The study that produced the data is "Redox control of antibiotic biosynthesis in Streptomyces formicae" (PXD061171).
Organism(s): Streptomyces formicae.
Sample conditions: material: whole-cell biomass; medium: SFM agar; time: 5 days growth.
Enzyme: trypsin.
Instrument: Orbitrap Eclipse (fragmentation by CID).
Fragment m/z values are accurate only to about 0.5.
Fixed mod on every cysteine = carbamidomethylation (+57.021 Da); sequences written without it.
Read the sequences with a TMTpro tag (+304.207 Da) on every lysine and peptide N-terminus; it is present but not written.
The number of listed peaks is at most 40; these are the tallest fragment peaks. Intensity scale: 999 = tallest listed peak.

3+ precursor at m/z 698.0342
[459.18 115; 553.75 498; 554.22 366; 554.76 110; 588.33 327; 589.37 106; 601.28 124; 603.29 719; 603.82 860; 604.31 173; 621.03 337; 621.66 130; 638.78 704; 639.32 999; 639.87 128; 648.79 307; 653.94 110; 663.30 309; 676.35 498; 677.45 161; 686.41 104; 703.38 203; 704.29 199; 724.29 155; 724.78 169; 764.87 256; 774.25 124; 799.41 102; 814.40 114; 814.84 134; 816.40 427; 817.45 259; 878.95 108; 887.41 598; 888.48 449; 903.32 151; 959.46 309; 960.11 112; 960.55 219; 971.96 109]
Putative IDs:
- EIEPGEFVAIDENGLR: 90%
Calculated mass: 2091.0809 Da
Precursor mass error: -0.1 ppm
Backbone bonds with an ion: 6 of 15
Source protein: Amidophosphoribosyltransferase (purF, A0A291QBS5)
Organism: Streptomyces formicae
Observed mass: 2091.081 Da
Order taken from the database: E1-E3, P4-V8, N13-R16
Annotation: y4+ = 459.18 | y5+ = 588.33 | y5+ 13C = 589.37 | b8++ = 603.82 | b9++ = 639.32 | b3+ = 676.35 | b3+ 13C = 677.45 | y6+ = 703.38 | y7-NH3+ = 799.41 | y7+ = 816.40 | y8+ = 887.41 | b6+ or b15++ = 959.46